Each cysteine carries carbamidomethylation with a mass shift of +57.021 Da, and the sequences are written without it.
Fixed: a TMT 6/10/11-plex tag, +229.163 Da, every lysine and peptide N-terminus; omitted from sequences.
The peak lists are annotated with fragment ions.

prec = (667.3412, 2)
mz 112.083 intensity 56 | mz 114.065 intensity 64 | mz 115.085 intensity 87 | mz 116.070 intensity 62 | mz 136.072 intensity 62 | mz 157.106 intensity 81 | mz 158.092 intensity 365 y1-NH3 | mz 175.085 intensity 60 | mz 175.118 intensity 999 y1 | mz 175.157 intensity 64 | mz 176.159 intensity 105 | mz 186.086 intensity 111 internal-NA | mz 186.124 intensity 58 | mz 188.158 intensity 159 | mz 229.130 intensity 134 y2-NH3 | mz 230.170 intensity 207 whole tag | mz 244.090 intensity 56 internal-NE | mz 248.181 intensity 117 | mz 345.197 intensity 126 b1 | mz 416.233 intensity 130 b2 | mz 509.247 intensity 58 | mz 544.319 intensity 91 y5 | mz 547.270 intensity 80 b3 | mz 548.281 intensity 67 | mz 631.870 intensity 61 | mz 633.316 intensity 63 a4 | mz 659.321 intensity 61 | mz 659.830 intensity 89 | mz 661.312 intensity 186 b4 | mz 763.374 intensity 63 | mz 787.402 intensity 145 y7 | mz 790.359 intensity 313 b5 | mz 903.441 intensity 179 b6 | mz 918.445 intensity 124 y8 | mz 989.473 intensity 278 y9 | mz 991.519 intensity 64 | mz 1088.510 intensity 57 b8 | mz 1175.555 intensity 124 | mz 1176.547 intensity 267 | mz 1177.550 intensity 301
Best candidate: DAMNEINAAR, 99%
Modifications: only the fixed ones; Error: +1.5 ppm

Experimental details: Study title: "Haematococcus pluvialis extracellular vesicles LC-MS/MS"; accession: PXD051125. Sample details: organism: Haematococcus pluvialis; material: extracellular vesicles from culture medium; treatment: high light (350 µmol/m2/s) and sodium acetate (45 mM) stress; extract: exosome protein extraction kit, tryptic peptides; method: TMT labelling, HPLC fractionation, LC-MS/MS. Digestion of the proteins employed trypsin.